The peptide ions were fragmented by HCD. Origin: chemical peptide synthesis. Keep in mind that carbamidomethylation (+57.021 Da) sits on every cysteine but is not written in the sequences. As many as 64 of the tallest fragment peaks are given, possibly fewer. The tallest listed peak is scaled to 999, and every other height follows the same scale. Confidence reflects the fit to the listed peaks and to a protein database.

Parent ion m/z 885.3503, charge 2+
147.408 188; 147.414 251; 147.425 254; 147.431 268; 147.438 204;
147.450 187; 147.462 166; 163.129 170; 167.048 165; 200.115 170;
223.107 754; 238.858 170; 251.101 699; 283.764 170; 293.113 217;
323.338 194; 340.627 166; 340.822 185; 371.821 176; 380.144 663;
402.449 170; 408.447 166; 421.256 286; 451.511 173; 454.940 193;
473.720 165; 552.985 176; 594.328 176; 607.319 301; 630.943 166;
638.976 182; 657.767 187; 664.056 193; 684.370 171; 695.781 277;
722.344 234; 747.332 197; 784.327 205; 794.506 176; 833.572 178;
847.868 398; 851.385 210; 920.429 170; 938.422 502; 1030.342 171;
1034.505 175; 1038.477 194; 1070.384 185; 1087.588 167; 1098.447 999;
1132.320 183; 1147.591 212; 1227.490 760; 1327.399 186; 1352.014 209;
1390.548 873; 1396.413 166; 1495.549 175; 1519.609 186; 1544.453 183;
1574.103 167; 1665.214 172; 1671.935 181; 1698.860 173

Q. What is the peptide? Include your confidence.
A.
#1 SYEYECSEDGEVFR (confident)

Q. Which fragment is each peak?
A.
m/z 1098.45: y(9)
m/z 1390.55: y(11)
m/z 1227.49: y(10)
m/z 223.11: a(2)
m/z 251.10: b(2)
m/z 380.14: b(3)
m/z 938.42: y(8)
m/z 607.32: y(5)
m/z 421.26: y(3)
m/z 695.78: y(11)++
m/z 722.34: y(6)
m/z 293.11: int YE
m/z 851.39: y(7)
m/z 1519.61: y(12)
m/z 1030.34: b(8)-H2O

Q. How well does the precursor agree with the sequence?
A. Error -1.5 ppm vs. calculated m/z 885.3516.